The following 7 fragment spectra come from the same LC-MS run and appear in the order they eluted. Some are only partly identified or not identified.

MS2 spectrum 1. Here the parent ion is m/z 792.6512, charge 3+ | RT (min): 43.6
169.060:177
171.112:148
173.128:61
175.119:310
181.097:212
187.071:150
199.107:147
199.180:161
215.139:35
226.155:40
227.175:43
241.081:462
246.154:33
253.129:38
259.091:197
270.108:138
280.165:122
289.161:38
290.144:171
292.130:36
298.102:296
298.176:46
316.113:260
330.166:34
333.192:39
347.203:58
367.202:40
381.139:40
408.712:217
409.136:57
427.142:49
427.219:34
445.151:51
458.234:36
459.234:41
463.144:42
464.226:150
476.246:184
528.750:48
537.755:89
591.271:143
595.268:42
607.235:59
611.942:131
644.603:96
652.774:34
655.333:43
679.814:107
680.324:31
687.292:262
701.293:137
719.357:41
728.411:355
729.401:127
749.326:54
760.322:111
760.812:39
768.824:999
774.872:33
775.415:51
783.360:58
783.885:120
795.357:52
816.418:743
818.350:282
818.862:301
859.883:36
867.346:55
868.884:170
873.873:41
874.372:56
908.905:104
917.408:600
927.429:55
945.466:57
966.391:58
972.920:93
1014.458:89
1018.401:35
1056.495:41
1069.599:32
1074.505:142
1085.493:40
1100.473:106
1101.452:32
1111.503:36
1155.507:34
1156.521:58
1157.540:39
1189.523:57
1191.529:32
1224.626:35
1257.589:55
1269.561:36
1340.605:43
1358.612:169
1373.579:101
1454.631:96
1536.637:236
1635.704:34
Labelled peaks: 175.119 = y1 +R; 246.154 = y2 +A; 347.203 = y3 +T; 476.246 = y4 +E; 591.271 = y5 +D; 719.357 = y6 +K; 816.418 = y7 +P; 408.712 = y7++; 945.466 = y8 +E; 1074.505 = y9 +E; 537.755 = y9++; 1189.523 = y10 +D; 595.268 = y10++; 652.774 = y11++ +D; 867.346 = y14++ +VYS[Phospho]; 966.391 = y16++ +PT; 187.071 = b2 +EG; 316.113 = b3 +E; 445.151 = b4 +E; 458.234 = y4-H2O; 464.226 = y8-H2O++; 1056.495 = y9-H2O; 528.750 = y9-H2O++; 1373.579 = y12-H3PO4; 687.292 = y12-H3PO4++; 1536.637 = y13-H3PO4; 768.824 = y13-H3PO4++; 1635.704 = y14-H3PO4; 818.350 = y14-H3PO4++; 868.884 = y15-H3PO4++; 917.408 = y16-H3PO4++; 169.060 = b2-H2O; 298.102 = b3-H2O; 427.142 = b4-H2O; 171.112 = internal PT-CO; 181.097 = internal PT-H2O; 199.107 = internal PT; 226.155 = internal PK; 241.081 = internal EE-H2O; 259.091 = internal EE; 280.165 = internal PTV-H2O; 298.176 = internal PTV; 427.219 = internal EPTV
Candidate: EGEEPTVYS[Phospho]DDEEPKDETAR
Posterior probability: 0.99
Next best: n/a
PTMs: phosphorylation on S9
Elemental formula: C94H143N24O46P
Theoretical neutral mass: 2374.9326 Da
Explained intensity: 64%
Organism: Mus musculus
Neutral mass: 2374.932 Da
Order taken from the database: E1-G2, P5-T6, V7-S9

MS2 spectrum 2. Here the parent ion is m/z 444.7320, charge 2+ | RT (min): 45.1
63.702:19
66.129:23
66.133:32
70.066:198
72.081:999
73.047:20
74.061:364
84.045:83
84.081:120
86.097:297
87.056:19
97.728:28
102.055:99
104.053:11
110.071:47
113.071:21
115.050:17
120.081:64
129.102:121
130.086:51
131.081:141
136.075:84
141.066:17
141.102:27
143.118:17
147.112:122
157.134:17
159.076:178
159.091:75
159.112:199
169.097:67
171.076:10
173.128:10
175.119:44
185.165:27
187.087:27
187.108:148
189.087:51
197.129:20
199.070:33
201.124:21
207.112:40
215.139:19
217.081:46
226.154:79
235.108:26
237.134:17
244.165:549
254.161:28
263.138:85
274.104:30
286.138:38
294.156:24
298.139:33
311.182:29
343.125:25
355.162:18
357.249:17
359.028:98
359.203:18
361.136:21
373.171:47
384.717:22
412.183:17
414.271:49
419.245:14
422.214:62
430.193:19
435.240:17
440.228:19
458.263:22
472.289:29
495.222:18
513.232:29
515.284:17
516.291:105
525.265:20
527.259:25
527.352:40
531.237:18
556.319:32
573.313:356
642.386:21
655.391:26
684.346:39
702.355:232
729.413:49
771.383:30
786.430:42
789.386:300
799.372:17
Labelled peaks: 263.138 = y2 +PF; 516.291 = y4 +PR; 573.313 = y5 +G; 702.355 = y6 +E; 789.386 = y7 +S; 187.108 = b2 +VS; 373.171 = b4 +EG; 684.346 = y6-H2O; 771.383 = y7-H2O; 169.097 = b2-H2O; 298.139 = b3-H2O; 355.162 = b4-H2O; 159.112 = a2; 189.087 = internal SE-CO; 199.070 = internal SE-H2O; 217.081 = internal SE; 254.161 = internal PR; 274.104 = internal SEG; 311.182 = internal GPR; 70.066 = P immonium; 72.081 = V immonium; 84.045 = E-H2O immonium; 102.055 = E immonium; 120.081 = F immonium
Candidate: VSEGPRPF
Posterior probability: 0.99
Next best: n/a
PTMs: none
Elemental formula: C40H61N11O12
Theoretical neutral mass: 887.4501 Da
Explained intensity: 48%
Organism: Mus musculus
Neutral mass: 887.449 Da
Termini: one end was not made by the enzyme
Order taken from the database: P5-R6, P7-F8

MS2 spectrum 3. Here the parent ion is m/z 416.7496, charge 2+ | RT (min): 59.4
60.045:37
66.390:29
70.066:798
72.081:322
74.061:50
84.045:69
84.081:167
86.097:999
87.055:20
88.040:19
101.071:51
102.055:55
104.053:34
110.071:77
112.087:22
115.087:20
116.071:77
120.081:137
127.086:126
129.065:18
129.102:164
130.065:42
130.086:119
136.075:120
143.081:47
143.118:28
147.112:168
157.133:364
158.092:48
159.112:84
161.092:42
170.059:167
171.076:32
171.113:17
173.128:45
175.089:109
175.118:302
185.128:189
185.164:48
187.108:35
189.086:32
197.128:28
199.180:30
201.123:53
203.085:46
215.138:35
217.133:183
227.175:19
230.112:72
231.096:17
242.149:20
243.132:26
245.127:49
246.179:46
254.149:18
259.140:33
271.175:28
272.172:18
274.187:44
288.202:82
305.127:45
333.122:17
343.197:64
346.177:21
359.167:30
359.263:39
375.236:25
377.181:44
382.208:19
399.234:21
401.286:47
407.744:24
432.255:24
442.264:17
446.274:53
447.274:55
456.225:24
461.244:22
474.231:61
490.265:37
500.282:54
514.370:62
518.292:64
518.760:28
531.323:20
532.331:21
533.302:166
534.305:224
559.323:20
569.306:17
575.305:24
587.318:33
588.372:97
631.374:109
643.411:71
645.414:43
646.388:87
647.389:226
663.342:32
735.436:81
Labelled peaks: 147.112 = y1 +K; 246.179 = y2 +V; 359.263 = y3 +L; 588.372 = y5 +TQ; 735.436 = y6 +F; 245.127 = b2 +PF; 346.177 = b3 +T; 474.231 = b4 +Q; 587.318 = b5 +L; 129.102 = y1-H2O; 130.086 = y1-NH3; 456.225 = b4-H2O; 569.306 = b5-H2O; 217.133 = a2; 559.323 = a5; 407.744 = p-H2O++; 343.197 = internal TQL; 359.167 = internal FTQ-H2O; 377.181 = internal FTQ; 442.264 = internal TQLV; 490.265 = internal FTQL; 70.066 = P immonium; 72.081 = V immonium; 74.061 = T immonium; 84.045 = Q-NH3 immonium; 84.081 = K-NH3 immonium; 86.097 = L/I immonium; 101.071 = Q immonium; 120.081 = F immonium
Candidate: PFTQLVK
Posterior probability: 0.70
Next best: other (confidence 0.30)
Neutral mass: 831.485 Da

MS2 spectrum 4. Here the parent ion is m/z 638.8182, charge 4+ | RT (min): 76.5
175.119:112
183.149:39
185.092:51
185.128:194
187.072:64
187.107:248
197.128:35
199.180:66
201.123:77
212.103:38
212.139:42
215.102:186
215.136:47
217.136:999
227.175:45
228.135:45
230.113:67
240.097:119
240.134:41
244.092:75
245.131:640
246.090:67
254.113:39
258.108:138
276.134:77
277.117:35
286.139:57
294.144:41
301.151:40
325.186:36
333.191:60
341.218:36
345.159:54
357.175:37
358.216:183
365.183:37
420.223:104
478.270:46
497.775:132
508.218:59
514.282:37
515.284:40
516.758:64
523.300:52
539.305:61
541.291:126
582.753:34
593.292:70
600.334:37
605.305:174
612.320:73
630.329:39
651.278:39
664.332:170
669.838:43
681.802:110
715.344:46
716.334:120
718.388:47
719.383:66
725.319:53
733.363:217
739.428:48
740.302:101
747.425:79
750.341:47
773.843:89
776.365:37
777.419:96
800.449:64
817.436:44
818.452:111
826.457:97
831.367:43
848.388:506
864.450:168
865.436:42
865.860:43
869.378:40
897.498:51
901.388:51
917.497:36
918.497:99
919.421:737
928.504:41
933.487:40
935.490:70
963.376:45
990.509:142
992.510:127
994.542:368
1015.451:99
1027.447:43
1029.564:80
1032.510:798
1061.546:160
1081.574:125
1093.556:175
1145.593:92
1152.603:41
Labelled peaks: 175.119 = y1 +R; 539.305 = y4 +NHL; 739.428 = y6 +TV; 826.457 = y7 +S; 897.498 = y8 +A; 994.542 = y9 +P; 497.775 = y9++; 1081.574 = y10 +S; 1152.603 = y11 +A; 669.838 = y13++ +DA; 719.383 = y14++ +V; 276.134 = b2 +M[Oxidation]K; 541.291 = b5 +PPA; 612.320 = b6 +A; 1015.451 = b10; 508.218 = b10++; 1032.510 = y21-H2O++; 212.139 = b2-CH4SO; 212.103 = internal AAS-H2O; 230.113 = internal AAS; 240.134 = internal PAA; 244.092 = internal AGD; 258.108 = internal DAA; 286.139 = internal VDA; 357.175 = internal VDAA
Candidate: M[Oxidation]KPPAAC[Carbamidomethyl]AGDVVDAASPASTVNHLR picked at isotope +1
Posterior probability: 0.99
Next best: n/a
PTMs: oxidation on M1 and carbamidomethylation on C7
Elemental formula: C106H175N33O36S2
Theoretical neutral mass: 2550.2319 Da
Explained intensity: 25%
Organism: Mus musculus
Neutral mass: 2551.244 Da (M+1 peak)
Order taken from the database: M1-K2, P3-A5, C7-D10, D13-A14, T20-V21, N22-L24

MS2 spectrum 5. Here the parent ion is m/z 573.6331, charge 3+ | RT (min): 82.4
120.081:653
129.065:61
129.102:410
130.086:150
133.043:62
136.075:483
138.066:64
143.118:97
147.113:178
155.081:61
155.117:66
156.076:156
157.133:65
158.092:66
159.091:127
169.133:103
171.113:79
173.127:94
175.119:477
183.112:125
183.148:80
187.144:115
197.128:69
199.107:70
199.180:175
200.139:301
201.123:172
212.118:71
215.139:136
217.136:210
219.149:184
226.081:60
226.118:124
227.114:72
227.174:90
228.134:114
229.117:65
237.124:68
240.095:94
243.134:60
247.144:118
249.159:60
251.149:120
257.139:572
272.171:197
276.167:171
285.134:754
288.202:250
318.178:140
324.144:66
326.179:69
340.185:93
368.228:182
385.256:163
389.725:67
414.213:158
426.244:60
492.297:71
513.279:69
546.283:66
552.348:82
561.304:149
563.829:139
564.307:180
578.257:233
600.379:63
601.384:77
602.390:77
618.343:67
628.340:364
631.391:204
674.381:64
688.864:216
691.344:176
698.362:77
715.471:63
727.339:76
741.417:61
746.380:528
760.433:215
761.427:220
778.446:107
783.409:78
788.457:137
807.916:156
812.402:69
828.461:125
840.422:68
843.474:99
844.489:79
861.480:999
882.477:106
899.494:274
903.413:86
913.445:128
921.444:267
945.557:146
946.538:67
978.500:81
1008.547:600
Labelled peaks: 156.076 = y1 +H; 227.114 = y2 +A; 326.179 = y3 +V; 552.348 = y5 +LL; 778.446 = y7 +PE; 389.725 = y7++; 251.149 = b2 +IH; 414.213 = b3 +Y; 513.279 = b4 +V; 698.362 = b6 +GQ; 812.402 = b7 +N; 138.066 = y1-H2O; 760.433 = y7-H2O; 136.075 = Y immonium
Candidate: IHYVGQNEPELLVAH
Posterior probability: 0.90
Next best: n/a
PTMs: none
Elemental formula: C78H119N21O23
Theoretical neutral mass: 1717.8788 Da
Explained intensity: 11%
Organism: Mus musculus
Neutral mass: 1717.877 Da
Termini: one end was not made by the enzyme
Order taken from the database: I1-H2, G5-Q6, P9-E10

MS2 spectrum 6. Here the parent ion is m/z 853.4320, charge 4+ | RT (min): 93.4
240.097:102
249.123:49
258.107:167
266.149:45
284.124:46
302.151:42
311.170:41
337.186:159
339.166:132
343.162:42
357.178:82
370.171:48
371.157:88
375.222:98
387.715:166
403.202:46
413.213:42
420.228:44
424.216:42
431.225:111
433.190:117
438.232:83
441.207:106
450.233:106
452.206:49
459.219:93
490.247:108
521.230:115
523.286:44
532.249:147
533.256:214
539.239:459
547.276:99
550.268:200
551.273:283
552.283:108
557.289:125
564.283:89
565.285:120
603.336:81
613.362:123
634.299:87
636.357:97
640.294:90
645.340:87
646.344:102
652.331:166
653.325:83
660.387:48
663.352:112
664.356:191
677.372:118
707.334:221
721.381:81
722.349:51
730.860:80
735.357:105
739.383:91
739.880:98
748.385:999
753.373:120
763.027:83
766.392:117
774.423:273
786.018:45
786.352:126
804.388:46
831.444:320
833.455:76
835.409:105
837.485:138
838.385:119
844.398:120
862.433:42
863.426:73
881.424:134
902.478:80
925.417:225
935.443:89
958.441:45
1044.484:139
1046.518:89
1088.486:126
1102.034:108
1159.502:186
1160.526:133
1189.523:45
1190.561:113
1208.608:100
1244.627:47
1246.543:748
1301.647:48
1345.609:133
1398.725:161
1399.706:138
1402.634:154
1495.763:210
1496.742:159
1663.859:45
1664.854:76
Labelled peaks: 677.372 = y7; 774.423 = y8 +P; 387.715 = y8++; 831.444 = y9 +G; 902.478 = y10 +A; 1046.518 = y12 +GS; 1244.627 = y14 +PT; 1301.647 = y15 +G; 1398.725 = y16 +P; 1495.763 = y17 +P; 748.385 = y17++; 1663.859 = y19 +PA; 258.107 = b2 +EQ; 357.178 = b3 +V; 557.289 = b5 +VT; 1208.608 = b12; 565.285 = y13-H2O++; 739.383 = y17-H2O++; 739.880 = y17-NH3++; 240.097 = b2-H2O; 339.166 = b3-H2O; 438.232 = b4-H2O; 266.149 = internal PPA; 284.124 = internal PAD; 337.186 = internal PPAA; 343.162 = internal PTGS; 371.157 = internal PADS; 424.216 = internal PPAAS; 450.233 = internal PPGPT; 1664.854 = y19 iso1
Candidate: EQVVTPPAASDIPADSPAPAPPGPTGSAGPPGPPGPR picked at isotope +1
Posterior probability: 0.90
Next best: n/a
PTMs: none
Elemental formula: C150H233N41O50
Theoretical neutral mass: 3408.6950 Da
Explained intensity: 34%
Organism: Mus musculus
Neutral mass: 3409.699 Da (M+1 peak)
Order taken from the database: E1-Q2, V4-T5, P6-I12, P13-A18, P19-A20, P24-T25, G26-S27, P31-R37

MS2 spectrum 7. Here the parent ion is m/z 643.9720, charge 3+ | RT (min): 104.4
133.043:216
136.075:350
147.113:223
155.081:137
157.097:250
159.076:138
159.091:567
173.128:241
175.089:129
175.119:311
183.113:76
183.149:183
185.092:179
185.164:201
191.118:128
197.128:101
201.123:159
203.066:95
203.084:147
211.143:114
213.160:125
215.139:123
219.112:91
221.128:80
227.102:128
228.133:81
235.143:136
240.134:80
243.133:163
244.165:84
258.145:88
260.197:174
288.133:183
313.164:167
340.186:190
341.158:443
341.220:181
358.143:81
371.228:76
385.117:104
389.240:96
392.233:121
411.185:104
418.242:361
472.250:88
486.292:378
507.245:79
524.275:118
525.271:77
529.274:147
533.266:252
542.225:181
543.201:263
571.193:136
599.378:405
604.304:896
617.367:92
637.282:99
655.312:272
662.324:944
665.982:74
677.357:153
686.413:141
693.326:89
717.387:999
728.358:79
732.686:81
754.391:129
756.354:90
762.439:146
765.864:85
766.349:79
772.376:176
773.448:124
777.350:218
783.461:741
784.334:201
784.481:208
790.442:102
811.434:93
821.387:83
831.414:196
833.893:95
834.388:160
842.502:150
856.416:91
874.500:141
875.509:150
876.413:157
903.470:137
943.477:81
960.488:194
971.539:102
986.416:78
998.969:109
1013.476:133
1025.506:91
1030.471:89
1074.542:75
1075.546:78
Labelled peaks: 147.113 = y1 +K; 260.197 = y2 +L; 389.240 = y3 +E; 599.378 = y5 +PL; 686.413 = y6 +S; 783.461 = y7 +P; 392.233 = y7++; 943.477 = y8 +C[Carbamidomethyl]; 472.250 = y8++; 185.092 = b2 +SP; 411.185 = b4 +PE; 542.225 = b5 +M; 655.312 = b6 +L; 986.416 = b9 +ESD; 371.228 = y3-H2O; 766.349 = b7-H2O; 157.097 = a2; 133.043 = C(cam) immonium
Candidate: SPPEMLESDC[Carbamidomethyl]PSPLELK picked at isotope +1
Posterior probability: 0.99
Next best: n/a
PTMs: carbamidomethylation on C10
Elemental formula: C82H133N19O30S2
Theoretical neutral mass: 1927.8907 Da
Explained intensity: 19%
Organism: Mus musculus
Neutral mass: 1928.894 Da (M+1 peak)
Order taken from the database: S1-P2, P3-E4, E7-D9, P13-L14

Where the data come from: The biological source of the sample is Mus musculus. Conditions of this sample: material: whole brain; genotype: wild type (Grb2 fl/fl control). Digestion protease: trypsin. Spectra were acquired by HCD fragmentation; the instrument was Q Exactive Plus.